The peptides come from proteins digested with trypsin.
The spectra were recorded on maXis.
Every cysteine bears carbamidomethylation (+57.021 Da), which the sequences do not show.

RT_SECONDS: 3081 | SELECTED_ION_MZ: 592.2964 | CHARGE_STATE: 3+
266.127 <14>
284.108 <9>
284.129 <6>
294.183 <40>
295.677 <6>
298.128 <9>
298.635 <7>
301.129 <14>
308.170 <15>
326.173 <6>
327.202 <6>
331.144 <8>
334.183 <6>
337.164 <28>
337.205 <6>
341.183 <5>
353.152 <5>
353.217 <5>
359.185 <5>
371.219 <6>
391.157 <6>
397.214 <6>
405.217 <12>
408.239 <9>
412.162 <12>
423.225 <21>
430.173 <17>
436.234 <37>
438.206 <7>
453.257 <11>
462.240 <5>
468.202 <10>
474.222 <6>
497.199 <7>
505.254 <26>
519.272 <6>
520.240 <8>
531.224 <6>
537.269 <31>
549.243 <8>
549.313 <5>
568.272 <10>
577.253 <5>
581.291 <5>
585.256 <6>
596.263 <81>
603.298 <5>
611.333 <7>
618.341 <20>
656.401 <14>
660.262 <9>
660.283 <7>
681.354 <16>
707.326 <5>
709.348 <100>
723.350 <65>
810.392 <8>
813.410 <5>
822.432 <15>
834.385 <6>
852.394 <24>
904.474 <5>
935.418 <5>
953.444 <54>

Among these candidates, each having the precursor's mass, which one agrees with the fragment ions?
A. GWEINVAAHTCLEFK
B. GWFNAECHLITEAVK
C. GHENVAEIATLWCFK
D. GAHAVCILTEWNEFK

D: GAHAVCILTEWNEFK. b and y ions matched in the spectrum: 2 for A, 0 for B, 1 for C and 14 for D.

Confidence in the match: 0.99
Labelled peaks: {"294.183": "y2", "423.225": "y3", "537.269": "y4", "723.350": "y5", "852.394": "y6", "953.444": "y7", "266.127": "b3", "337.164": "b4", "436.234": "b5", "596.263": "b6", "298.635": "b6++", "709.348": "b7", "822.432": "b8", "462.240": "b9++", "405.217": "y3-H2O", "520.240": "y4-NH3", "834.385": "y6-H2O", "408.239": "a5", "568.272": "a6", "681.354": "a7", "301.129": "internal WN", "331.144": "internal AVC", "412.162": "internal EWN-H2O", "430.173": "internal EWN", "468.202": "internal HAVC", "531.224": "internal TEWN"}